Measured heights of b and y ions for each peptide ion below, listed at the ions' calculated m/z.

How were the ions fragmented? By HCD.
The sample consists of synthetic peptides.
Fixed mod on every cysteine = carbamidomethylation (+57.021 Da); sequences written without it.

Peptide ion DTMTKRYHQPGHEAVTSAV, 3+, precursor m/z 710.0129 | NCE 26
118.086 346 y1
189.123 360 y2
276.155 160 y3
377.203 133 y4
581.277 173 b9²⁺
698.336 186 y13²⁺
791.365 186 b13²⁺
826.884 746 b14²⁺
876.418 999 b15²⁺
926.942 346 b16²⁺
1005.976 679 b18²⁺

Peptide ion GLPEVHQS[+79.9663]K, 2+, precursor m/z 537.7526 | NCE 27
147.113 20 y1
171.113 120 b2
397.208 10 b4
442.170 10 y3
452.700 999 y7²⁺
496.277 20 b5
579.229 60 y4
633.336 20 b6
678.297 60 y5
904.392 360 y7

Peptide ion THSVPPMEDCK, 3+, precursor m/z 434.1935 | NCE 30
147.113 250 y1
239.114 280 b2
261.637 390 b5²⁺
307.143 809 y2
310.164 40 b6²⁺
326.146 220 b3
390.157 90 y6²⁺
422.170 310 y3
425.214 999 b4
438.683 120 y7²⁺
522.267 569 b5
551.213 559 y4
682.253 519 y5
779.306 500 y6
876.359 20 y7

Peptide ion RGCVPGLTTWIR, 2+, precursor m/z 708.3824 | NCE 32
175.119 999 y1
288.203 80 y2
314.155 70 b6²⁺
473.229 210 b4
564.785 50 b10²⁺
740.387 160 b7
841.435 90 b8
942.483 390 b9
943.536 699 y8
1042.604 110 y9
1128.562 340 b10
1202.635 80 y10
1241.646 250 b11
1259.656 370 y11

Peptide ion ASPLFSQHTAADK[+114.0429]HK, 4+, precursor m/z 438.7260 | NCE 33
147.113 310 y1
159.076 579 b2
263.658 250 y3²⁺
284.172 260 y2
341.177 40 y8³⁺
356.690 90 y5²⁺
392.209 130 y6²⁺
412.874 90 y10³⁺
442.733 150 y7²⁺
461.897 160 y11³⁺
499.592 50 y12³⁺
511.262 410 y8²⁺
526.310 330 y3
531.943 70 y13³⁺
556.280 40 b11²⁺
575.292 90 y9²⁺
618.808 789 y10²⁺
641.337 200 y4
692.342 999 y11²⁺
712.374 400 y5
731.372 50 b7
748.884 380 y12²⁺
783.411 539 y6
884.458 549 y7
1021.517 190 y8

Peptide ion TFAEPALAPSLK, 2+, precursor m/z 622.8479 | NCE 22
249.123 410 b2
320.160 260 b3
398.750 160 y8²⁺
444.282 120 y4
449.203 470 b4
463.271 20 y9²⁺
498.790 20 y10²⁺
515.319 90 y5
572.324 20 y11²⁺
617.293 10 b6
628.403 30 y6
699.440 30 y7
730.377 30 b7
796.493 999 y8
801.414 40 b8
925.535 120 y9
996.572 380 y10

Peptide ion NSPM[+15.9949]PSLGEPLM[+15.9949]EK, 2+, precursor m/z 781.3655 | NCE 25
202.082 20 b2
423.191 20 y3
446.170 50 b4
558.784 40 y10²⁺
632.302 30 y11²⁺
633.328 110 y5
680.828 999 y12²⁺
724.344 70 y13²⁺
743.339 10 b7
819.392 100 y7
929.403 10 b9
932.476 20 y8
1019.508 10 y9
1116.561 410 y10
1263.596 20 y11
1360.649 30 y12

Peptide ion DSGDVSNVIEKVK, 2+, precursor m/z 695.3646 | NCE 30
147.113 130 y1
203.066 90 b2
246.181 60 y2
260.088 470 b3
375.115 380 b4
474.183 160 b5
561.215 60 b6
829.514 280 y7
916.546 999 y8
1015.615 180 y9
1130.642 40 y10
1187.663 70 y11

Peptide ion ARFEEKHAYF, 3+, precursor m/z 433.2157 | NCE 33
166.086 999 y1
228.146 143 b2
329.150 107 y2
375.214 54 b3
381.201 18 b6²⁺
449.730 250 b7²⁺
485.249 767 b8²⁺
504.257 268 b4
537.246 36 y4
566.780 143 b9²⁺
633.299 357 b5
665.341 36 y5
761.394 375 b6
898.453 36 b7